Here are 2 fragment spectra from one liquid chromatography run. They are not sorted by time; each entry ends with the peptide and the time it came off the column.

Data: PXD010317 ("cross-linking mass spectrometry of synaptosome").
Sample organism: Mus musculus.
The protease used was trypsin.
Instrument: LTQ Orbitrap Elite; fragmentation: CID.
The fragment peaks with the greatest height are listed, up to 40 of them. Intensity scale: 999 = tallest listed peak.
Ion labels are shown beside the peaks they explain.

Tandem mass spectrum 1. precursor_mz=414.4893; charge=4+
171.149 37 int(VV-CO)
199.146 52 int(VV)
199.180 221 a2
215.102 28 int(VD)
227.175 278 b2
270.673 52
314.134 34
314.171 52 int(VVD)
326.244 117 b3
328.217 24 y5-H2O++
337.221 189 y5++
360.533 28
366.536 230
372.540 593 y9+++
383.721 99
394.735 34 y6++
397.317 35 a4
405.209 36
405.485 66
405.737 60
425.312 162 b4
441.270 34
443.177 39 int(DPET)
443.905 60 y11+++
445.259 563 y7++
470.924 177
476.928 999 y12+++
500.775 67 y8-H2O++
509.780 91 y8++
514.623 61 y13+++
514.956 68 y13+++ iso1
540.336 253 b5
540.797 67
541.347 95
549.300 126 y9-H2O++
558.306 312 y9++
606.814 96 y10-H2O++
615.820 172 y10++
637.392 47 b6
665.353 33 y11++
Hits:
#1 LLVVDPETDERLKK - 0.99
Retention time: 74.0 min

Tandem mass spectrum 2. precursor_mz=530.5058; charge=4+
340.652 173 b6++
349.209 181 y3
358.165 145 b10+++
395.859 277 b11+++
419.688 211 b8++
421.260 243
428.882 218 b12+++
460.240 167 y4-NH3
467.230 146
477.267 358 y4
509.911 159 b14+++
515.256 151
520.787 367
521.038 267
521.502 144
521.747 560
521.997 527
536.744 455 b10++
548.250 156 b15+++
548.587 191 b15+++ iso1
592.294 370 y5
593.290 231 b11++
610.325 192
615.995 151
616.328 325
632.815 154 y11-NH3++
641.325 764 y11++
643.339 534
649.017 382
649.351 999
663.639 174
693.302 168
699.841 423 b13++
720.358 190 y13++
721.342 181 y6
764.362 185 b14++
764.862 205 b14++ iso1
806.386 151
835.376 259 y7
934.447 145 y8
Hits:
#1 LQHGEDSAPHIVNEDQTTK - 0.99
Retention time: 46.5 min